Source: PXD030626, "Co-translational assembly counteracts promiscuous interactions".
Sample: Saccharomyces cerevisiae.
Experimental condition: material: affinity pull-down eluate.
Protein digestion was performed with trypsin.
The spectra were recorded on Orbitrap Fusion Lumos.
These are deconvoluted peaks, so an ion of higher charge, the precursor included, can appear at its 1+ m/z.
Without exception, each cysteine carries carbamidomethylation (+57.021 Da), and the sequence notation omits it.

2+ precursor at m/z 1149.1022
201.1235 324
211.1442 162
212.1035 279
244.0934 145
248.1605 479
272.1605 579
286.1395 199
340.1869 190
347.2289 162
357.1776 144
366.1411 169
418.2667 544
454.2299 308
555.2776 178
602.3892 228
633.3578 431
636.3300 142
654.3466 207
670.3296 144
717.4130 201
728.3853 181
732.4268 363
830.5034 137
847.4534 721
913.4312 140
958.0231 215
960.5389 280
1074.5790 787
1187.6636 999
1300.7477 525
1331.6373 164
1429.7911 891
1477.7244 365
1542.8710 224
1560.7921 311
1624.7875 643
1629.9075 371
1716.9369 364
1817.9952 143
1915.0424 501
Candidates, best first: {"NGPNPTSSLEIINIDVGTNTLK": "98%"}
Error: -0.5 ppm
Cleavages seen: 13 of 21
Protein match: U3 small nucleolar RNA-associated protein 8 (UTP8, P53276)
Residues: 388-409
Taxon: Saccharomyces cerevisiae
Precursor neutral mass: 2296.190 Da
Matched peaks:
201.1235 324 internal SL
211.1442 162 n/a
212.1035 279 internal PN
244.0934 145 n/a
248.1605 479 n/a
272.1605 579 n/a
286.1395 199 internal PTS
340.1869 190 n/a
347.2289 162 n/a
357.1776 144 n/a
366.1411 169 b4-17
418.2667 544 n/a
454.2299 308 n/a
555.2776 178 n/a
602.3892 228 n/a
633.3578 431 y6
636.3300 142 n/a
654.3466 207 n/a
670.3296 144 n/a
717.4130 201 n/a
728.3853 181 n/a
732.4268 363 y7
830.5034 137 n/a
847.4534 721 y8
913.4312 140 n/a
958.0231 215 y18^2
960.5389 280 y9
1074.5790 787 y10
1187.6636 999 y11
1300.7477 525 y12
1331.6373 164 n/a
1429.7911 891 y13
1477.7244 365 n/a
1542.8710 224 y14
1560.7921 311 n/a
1624.7875 643 n/a
1629.9075 371 y15
1716.9369 364 y16
1817.9952 143 y17
1915.0424 501 y18